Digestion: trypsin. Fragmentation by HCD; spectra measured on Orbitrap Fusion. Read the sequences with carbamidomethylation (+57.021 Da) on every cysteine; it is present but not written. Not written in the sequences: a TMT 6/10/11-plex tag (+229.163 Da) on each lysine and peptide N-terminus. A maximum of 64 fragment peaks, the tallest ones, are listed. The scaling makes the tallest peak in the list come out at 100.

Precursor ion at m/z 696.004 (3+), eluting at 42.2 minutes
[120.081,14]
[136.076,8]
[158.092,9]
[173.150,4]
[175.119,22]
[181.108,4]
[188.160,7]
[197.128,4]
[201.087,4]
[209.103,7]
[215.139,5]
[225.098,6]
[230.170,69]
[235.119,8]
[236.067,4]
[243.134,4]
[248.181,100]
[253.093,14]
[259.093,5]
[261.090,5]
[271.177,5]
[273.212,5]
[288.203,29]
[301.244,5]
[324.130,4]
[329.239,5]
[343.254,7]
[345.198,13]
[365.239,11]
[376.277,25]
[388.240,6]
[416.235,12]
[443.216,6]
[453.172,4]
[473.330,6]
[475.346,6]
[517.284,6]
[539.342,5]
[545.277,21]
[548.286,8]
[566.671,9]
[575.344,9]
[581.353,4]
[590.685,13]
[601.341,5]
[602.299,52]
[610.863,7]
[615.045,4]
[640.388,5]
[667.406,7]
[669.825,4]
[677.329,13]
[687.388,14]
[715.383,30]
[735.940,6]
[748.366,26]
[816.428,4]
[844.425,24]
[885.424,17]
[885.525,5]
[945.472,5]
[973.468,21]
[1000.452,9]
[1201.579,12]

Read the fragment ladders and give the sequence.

Precursor at m/z 696.004 and 3+, hence neutral mass 2084.990 Da.

y ions: C-terminus first, starting mass water plus a proton (19.018):
y1 175.119: +156.101 = R
y2 288.203: +113.084 = L/I
y4 548.286: +260.083 = possibly E + M
y5 677.329: +129.043 = E
y6 748.366: +71.037 = A
y7 885.424: +137.058 = H
y8 1000.452: +115.028 = D
Step from the final y ion to the whole peptide (MH+): 1085.55 = a gap of unknown composition

Reading from the N-terminal end, the b series starts at a proton (1.007):
b1 345.198: +344.191 = D with the terminal +229.16
b2 416.235: +71.037 = A
b3 545.277: +129.042 = E
b4 602.299: +57.022 = G
b5 715.383: +113.084 = L/I
b6 844.425: +129.042 = E
b7 973.468: +129.043 = E
b9 1201.579: +228.111 = possibly D + L/I, or E + V, or M + P

b 973.468 plus y 1000.452 differs from the neutral mass plus two protons by 113.08 = L/I

What the steps support is DAEGLEELDHAE[260.083]LR; they leave the rest open. L stands for leucine or isoleucine, which have the same mass.

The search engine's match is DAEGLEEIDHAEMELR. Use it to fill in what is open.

Gap 260.083 -> ME (260.083)
Whole peptide: calculated 2084.989 Da, measured 2084.990.

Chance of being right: 99%
Marked peaks:
175.12 → y(1)
288.20 → y(2)
548.29 → y(4)
677.33 → y(5)
748.37 → y(6)
885.42 → y(7)
443.22 → y(7)++
1000.45 → y(8)
345.20 → b(1)
416.24 → b(2)
545.28 → b(3)
602.30 → b(4)
715.38 → b(5)
844.43 → b(6)
973.47 → b(7)
1201.58 → b(9)
669.83 → b(10)++
158.09 → y(1)-NH3
271.18 → y(2)-NH3
388.24 → a(2)
517.28 → a(3)
687.39 → a(5)
816.43 → a(6)
945.47 → a(7)
181.11 → internal HA-CO
201.09 → internal AE
209.10 → internal HA
215.14 → internal LE-CO
225.10 → internal DH-CO
243.13 → internal LE
253.09 → internal DH
259.09 → internal EE
261.09 → internal EM
324.13 → internal DHA
453.17 → internal DHAE
230.17 → tag ion